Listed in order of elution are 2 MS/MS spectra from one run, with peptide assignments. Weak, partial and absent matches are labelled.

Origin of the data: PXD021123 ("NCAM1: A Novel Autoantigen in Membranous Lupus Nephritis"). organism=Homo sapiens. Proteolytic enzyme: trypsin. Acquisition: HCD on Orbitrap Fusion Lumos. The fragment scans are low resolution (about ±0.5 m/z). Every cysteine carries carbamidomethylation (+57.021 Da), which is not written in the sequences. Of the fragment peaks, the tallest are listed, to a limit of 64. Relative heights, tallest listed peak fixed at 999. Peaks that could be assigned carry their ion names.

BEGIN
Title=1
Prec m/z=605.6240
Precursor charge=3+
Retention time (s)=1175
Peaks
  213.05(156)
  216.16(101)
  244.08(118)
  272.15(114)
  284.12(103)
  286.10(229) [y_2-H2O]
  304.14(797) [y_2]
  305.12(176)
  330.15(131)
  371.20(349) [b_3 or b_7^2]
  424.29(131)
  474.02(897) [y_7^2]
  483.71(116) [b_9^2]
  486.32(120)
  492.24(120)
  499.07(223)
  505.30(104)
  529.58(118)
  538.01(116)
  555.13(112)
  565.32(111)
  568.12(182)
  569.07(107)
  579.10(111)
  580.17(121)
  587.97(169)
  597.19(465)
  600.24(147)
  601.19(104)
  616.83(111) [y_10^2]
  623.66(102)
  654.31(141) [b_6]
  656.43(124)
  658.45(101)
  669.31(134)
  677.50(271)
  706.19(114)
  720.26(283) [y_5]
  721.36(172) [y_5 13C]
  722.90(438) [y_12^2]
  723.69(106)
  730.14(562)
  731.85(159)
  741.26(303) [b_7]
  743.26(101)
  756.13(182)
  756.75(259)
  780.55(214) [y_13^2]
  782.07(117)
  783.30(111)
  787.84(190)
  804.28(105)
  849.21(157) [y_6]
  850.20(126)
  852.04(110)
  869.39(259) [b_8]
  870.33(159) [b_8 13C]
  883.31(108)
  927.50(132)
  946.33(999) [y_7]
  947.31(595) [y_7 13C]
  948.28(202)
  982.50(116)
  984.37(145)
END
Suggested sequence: IK(+14.02)DPDASKPEDWDER [80%] / IKD(+14.02)PDASKPEDWDER [10%]
Same sequence; the site is what is uncertain.

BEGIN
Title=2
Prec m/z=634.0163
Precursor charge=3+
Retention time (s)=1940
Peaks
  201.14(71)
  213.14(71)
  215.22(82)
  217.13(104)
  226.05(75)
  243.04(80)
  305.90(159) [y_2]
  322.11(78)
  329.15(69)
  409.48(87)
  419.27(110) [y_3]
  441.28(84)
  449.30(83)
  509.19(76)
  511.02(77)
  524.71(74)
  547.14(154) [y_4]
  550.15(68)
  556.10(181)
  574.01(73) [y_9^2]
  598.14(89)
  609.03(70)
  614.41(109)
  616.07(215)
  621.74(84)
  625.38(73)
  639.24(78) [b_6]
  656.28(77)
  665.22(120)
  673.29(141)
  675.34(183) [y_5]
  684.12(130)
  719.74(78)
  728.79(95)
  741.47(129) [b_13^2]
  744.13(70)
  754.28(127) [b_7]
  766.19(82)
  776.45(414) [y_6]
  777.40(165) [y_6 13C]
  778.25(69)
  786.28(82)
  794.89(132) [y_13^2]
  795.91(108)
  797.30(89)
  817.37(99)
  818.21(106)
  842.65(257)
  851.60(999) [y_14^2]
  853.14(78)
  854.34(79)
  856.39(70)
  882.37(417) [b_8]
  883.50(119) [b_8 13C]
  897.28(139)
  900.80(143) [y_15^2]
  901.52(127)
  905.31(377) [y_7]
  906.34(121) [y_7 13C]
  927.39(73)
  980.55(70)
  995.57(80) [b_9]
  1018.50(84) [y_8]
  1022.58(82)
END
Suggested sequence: VVLNK(+14.02)ADQIETQQLMR [70%] / VVLNKAD(+14.02)QIETQQLMR [20%]
Same sequence; the site is what is uncertain.